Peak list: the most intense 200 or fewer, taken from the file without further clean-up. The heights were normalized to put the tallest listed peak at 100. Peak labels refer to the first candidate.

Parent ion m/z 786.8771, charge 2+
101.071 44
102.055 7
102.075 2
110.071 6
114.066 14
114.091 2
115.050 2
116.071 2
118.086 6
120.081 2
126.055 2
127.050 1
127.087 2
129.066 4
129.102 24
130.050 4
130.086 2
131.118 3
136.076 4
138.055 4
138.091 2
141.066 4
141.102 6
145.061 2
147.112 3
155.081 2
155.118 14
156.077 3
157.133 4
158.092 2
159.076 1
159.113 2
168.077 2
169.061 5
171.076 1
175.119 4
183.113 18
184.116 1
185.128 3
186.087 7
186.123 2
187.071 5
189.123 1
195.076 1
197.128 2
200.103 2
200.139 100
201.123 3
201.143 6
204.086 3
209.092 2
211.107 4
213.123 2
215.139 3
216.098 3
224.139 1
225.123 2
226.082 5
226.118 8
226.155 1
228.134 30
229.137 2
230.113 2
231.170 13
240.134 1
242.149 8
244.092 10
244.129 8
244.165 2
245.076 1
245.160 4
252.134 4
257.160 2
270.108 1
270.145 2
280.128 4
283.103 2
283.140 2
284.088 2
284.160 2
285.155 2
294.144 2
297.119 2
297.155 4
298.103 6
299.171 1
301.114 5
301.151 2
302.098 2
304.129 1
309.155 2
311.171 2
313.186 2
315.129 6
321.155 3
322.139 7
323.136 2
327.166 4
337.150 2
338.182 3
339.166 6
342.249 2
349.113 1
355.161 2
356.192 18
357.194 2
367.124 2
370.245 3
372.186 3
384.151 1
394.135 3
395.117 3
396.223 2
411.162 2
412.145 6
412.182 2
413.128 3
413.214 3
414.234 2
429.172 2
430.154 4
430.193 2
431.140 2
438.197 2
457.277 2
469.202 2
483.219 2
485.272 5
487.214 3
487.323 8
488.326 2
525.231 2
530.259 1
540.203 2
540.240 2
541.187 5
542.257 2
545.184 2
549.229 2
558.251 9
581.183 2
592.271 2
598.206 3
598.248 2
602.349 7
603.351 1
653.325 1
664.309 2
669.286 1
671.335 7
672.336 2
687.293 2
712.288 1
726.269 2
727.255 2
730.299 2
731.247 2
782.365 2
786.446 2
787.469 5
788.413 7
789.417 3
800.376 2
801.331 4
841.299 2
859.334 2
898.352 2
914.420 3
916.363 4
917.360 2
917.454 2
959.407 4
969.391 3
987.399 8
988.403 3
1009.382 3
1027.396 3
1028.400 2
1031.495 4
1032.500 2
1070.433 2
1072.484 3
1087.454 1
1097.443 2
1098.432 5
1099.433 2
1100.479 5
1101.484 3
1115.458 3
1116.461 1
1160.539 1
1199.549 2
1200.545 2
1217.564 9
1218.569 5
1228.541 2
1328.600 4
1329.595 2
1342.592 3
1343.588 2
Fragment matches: 118.086: y1+ +V, 231.170: y2+ +I, 487.323: y5+ +KGA, 602.349: y6+ +D, 917.454: y9+ +EGE, 1031.495: y10+ +N, 1160.539: y11+ +E, 1217.564: y12+ +G, 228.134: b2+ +NL, 356.192: b3+ +Q, 413.214: b4+ +G, 542.257: b5+ +E, 1342.592: b13+, 1199.549: y12-H2O+, 1200.545: y12-NH3+, 1328.600: y13-NH3+, 664.309: y13-H2O++, 211.107: b2-NH3+, 338.182: b3-H2O+, 339.166: b3-NH3+, 525.231: b5-NH3+, 200.139: a2+, 242.149: internal GAI, 257.160: internal KGA, 283.103: internal GEN-H2O, 284.088: internal GED-H2O, 297.119: internal QGE-H2O, 299.171: internal LQG, 301.114: internal GEN, 301.151: internal DKG, 302.098: internal GED, 315.129: internal QGE, 370.245: internal KGAI, 372.186: internal DKGA, 429.172: internal QGEN, 430.154: internal GENE, 430.193: internal GEDK, 431.140: internal EGED, 101.071: imm(Q), 102.055: imm(E), 102.075: imm(Q) isotope, 201.143: a2+ isotope, 229.137: b2+ isotope, 357.194: b3+ isotope, 488.326: y5+ isotope, 603.351: y6+ isotope, 1032.500: y10+ isotope, 1218.569: y12+ isotope, 1329.595: y13-NH3+ isotope, 1343.588: b13+ isotope
Ranking:
- NLQGENEGEDKGAIV (prob. 99%)
Modifications: none; Monoisotopic mass: 1571.7427 Da; Precursor error: -2.0 ppm; Matched intensity: 42%; Bond coverage: 9 of 14; Observed mass: 1571.740 Da

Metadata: The digest was prepared with trypsin.